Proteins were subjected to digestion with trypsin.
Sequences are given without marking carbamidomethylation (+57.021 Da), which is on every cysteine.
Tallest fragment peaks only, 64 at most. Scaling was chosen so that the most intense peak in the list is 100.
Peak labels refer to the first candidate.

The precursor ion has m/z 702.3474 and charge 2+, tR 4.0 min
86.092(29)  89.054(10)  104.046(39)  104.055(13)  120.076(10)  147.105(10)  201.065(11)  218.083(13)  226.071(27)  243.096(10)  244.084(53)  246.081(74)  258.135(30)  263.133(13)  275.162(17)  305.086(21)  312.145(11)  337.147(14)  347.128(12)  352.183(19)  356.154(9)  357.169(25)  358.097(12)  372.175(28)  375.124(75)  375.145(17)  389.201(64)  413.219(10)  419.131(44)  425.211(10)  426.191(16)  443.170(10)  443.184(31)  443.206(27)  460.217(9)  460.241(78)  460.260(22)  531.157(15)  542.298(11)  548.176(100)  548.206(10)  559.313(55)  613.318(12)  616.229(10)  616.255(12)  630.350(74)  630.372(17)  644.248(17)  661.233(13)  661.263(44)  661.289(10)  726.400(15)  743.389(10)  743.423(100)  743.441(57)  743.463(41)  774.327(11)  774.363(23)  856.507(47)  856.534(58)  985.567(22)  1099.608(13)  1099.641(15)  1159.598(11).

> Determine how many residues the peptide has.
12 residues.

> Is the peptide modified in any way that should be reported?
Yes, it has acetylation on the N-terminus.

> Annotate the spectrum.
104.055	Imm-M
460.260	y4
531.157	b4-NH3
542.298	y5-NH3
548.176	b4
559.313	y5
630.350	y6
644.248	b5-NH3
661.263	b5
743.441	y7
774.363	b6
856.534	y8
985.567	y9
1099.608	y10

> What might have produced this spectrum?
[+42.0106]-MMNEIIAVANQK (very high)

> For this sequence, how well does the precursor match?
Error -10.4 ppm vs. calculated m/z 702.3547.

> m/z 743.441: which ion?
It is y7 at m/z 743.441: the last 7 residues (IAVANQK), charge 1+.

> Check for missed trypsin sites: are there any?
Zero missed sites.

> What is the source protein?
ParA family protein (F7218_06270, A0A1Q2PBS4, Helicobacter pylori), residues 1 to 12 (other genes whose proteins hold it: 9).